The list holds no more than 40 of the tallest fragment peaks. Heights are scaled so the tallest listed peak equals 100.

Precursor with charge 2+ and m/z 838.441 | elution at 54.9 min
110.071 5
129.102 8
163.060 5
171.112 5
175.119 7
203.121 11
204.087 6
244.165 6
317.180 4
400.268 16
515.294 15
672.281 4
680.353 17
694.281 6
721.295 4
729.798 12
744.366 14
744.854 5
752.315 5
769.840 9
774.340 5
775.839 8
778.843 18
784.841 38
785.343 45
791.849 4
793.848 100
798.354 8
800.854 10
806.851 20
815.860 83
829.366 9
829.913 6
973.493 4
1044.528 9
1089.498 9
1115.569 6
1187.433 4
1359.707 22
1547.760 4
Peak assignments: 175.119 (y1); 973.493 (y9); 1044.528 (y10); 1115.569 (y11); 1359.707 (y13); 680.353 (y13²⁺); 1547.760 (y15); 317.180 (b3); 829.913 (prec-NH3²⁺)
Peptide: KSTPFAAQTAAENAIR
Estimated confidence: 0.90
Other candidates: -
Chemical formula: C72H118N22O24
Monoisotopic mass: 1674.8689 Da
Explained intensity: 14%
Backbone bonds with an ion: 6 of 15
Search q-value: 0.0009
Measured neutral mass: 1674.867 Da
Order taken from the database: S2-T3, P4-F5, Q8-I15

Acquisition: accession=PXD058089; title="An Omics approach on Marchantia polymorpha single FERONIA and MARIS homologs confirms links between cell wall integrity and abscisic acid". The sample was prepared from Marchantia polymorpha. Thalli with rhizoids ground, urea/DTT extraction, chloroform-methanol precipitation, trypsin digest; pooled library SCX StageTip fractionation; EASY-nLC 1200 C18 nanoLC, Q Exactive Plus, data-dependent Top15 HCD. Sample details: run type: fraction series; material: thallus with rhizoids; pooled conditions: Tak-1, Tak-2, Mpfer-1, Mpmri-1; extract: strong cation exchange fractionation; fraction: SCX fraction 8. Cleaved with trypsin. MS instrument: Q Exactive Plus | fragmentation: HCD.